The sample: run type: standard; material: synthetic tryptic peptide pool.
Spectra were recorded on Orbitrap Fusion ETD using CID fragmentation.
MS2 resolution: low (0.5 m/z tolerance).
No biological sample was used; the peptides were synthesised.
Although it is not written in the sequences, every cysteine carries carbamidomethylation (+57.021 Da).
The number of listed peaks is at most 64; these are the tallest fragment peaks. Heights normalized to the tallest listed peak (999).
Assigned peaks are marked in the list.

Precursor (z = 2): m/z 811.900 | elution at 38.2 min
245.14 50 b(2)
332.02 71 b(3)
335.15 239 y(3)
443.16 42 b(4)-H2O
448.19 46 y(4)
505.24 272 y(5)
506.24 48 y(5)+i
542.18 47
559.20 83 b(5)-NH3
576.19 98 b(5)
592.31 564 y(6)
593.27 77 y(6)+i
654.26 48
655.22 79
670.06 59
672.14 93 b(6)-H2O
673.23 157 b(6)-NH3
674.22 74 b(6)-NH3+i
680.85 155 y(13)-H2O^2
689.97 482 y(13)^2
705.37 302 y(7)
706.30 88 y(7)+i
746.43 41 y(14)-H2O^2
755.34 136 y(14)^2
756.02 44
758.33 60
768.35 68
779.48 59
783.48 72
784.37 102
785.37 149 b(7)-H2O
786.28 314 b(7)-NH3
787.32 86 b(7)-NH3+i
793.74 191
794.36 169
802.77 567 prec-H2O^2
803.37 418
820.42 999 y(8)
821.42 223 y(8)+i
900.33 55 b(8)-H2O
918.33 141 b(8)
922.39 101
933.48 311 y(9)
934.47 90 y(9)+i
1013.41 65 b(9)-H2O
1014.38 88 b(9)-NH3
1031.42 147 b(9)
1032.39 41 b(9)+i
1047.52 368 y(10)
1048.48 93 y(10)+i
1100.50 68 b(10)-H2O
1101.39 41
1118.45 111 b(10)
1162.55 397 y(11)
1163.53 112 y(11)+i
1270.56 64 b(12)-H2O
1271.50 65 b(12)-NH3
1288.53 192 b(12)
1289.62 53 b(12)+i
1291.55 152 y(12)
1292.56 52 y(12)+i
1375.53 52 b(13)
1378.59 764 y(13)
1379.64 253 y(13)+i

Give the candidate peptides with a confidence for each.
LMSEDNIDLSGLSTK [near certain]

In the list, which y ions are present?
y3, y4, y5, y6, y7, y8, y9, y10, y11, y12, y13 and y14.